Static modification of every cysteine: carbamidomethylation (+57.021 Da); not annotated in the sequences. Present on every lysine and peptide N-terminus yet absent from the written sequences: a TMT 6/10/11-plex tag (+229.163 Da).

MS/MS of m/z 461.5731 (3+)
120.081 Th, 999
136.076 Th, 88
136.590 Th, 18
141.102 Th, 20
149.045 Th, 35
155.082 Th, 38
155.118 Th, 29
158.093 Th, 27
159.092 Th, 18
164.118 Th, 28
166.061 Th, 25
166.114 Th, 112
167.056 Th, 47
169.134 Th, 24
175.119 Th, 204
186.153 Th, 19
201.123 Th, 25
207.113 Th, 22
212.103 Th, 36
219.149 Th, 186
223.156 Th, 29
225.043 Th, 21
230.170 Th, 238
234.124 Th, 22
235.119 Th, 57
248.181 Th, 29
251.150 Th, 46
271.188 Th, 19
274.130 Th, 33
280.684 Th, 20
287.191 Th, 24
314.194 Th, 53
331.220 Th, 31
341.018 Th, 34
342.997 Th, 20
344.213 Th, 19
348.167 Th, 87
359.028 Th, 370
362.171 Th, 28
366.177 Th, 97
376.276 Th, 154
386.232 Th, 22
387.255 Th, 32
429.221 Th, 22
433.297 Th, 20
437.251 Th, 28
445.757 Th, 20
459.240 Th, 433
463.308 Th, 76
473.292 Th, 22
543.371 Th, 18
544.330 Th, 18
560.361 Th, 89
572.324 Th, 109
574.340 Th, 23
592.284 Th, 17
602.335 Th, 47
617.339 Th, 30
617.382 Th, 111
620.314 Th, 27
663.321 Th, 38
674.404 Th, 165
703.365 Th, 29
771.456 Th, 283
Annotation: 175.119 = y1; 331.220 = y2; 166.114 = y2 2+; 366.177 = y9 3+; 287.191 = b1; 344.213 = b2; 459.240 = b3; 572.324 = b4; 703.365 = b5; 158.093 = y1-NH3; 314.194 = y2-NH3; 429.221 = y3-NH3; 592.284 = y4-NH3; 663.321 = y5-NH3; 544.330 = a4; 136.076 = Imm-Y; 230.170 = whole tag
Peptide: GGDLMAYDRR, 0.99
Modifications: only the fixed ones | Cleavages seen: 7 of 9 | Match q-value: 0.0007 | Observed mass: 1381.697 Da | Order taken from the database: A6-D8

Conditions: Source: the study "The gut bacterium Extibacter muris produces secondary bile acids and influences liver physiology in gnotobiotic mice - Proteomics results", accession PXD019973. Source species: Mus musculus. Liver lysed in urea/CHAPS buffer, desalted, TMT-10-plex labelled; nano-UPLC (C18, 150 min gradient) on Q Exactive HF; search against mouse UniProt in ProteomeDiscoverer 2.2. Sample details: material: liver. Enzyme used for proteolysis: trypsin. Instrument | Q Exactive HF.